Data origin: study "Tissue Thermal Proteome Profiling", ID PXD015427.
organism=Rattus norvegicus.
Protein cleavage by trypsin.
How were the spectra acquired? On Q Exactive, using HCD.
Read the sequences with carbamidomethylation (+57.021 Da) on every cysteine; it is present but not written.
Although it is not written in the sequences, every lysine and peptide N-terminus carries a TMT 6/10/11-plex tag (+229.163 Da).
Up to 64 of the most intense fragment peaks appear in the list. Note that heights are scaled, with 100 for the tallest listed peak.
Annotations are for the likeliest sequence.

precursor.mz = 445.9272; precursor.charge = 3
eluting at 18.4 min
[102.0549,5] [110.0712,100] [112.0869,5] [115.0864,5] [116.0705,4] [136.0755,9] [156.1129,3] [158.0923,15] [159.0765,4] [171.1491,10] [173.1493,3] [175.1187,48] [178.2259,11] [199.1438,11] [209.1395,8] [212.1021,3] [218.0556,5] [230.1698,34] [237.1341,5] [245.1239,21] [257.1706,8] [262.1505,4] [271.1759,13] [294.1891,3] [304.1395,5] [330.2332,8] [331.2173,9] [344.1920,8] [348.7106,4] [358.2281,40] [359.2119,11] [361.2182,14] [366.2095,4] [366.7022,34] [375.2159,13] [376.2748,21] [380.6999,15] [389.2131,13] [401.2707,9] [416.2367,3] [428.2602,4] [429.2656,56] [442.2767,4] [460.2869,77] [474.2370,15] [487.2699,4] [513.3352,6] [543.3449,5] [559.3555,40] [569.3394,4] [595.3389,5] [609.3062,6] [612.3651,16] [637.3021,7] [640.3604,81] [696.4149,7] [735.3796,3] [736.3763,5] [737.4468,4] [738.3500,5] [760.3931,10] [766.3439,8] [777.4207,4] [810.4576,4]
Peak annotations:
| m/z | ion |
|---|---|
| 175.12 | y1 |
| 262.15 | y2 |
| 361.22 | y3 |
| 460.29 | y4 |
| 559.36 | y5 |
| 696.41 | y6 |
| 348.71 | y6++ |
| 810.46 | y7 |
| 358.23 | b1 |
| 429.27 | b2 |
| 640.36 | b4 |
| 777.42 | b5 |
| 389.21 | b5++ |
| 158.09 | y1-NH3 |
| 245.12 | y2-NH3 |
| 344.19 | y3-NH3 |
| 442.28 | y4-H2O |
| 271.18 | y5-H2O++ |
| 760.39 | b5-NH3 |
| 380.70 | b5-NH3++ |
| 330.23 | a1 |
| 401.27 | a2 |
| 612.37 | a4 |
| 171.15 | int(VV-CO) |
| 199.14 | int(VV) |
| 209.14 | int(HV-CO) |
| 212.10 | int(PN) |
| 237.13 | int(HV) |
| 110.07 | imm H |
| 112.09 | imm R-NH3 |
| 230.17 | whole tag |
Top hit: QAPNHVVVSR, probability 99%
Mods: only the fixed ones; Mass error: -1.8 ppm; Share of listed intensity explained: 74%; Observed mass: 1334.760 Da; Peptide ends: one end was not made by the enzyme